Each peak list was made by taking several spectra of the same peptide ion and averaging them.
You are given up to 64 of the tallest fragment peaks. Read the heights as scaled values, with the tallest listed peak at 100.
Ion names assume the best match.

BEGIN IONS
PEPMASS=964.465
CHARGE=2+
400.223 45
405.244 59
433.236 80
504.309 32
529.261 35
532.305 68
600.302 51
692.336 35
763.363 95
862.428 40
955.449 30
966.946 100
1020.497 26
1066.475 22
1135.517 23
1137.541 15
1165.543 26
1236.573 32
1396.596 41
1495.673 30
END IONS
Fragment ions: 400.223 [y4] | 529.261 [y5 +E] | 600.302 [y6 +A] | 763.363 [y7 +Y] | 862.428 [y8 +V] | 1020.497 [y10 +SA] | 1135.517 [y11 +D] | 1236.573 [y12 +T] | 1396.596 [y13 +C[Carbamidomethyl]] | 1495.673 [y14 +V] | 433.236 [b4] | 532.305 [b5 +V] | 692.336 [b6 +C[Carbamidomethyl]] | 1066.475 [b10] | 1165.543 [b11 +V] | 405.244 [a4] | 504.309 [a5] | 1137.541 [a11] | 955.449 [parent-H2O^2]
Candidate: YGLVVC[Carbamidomethyl]TDSAVYAEGPAR
Estimated confidence: 99%
Next best: none found
Modified residues: carbamidomethylation on C6; Monoisotopic mass: 1926.9146 Da; Bond coverage: 10 of 17

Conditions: Source organism: Zea mays. Fragmentation was carried out by CID.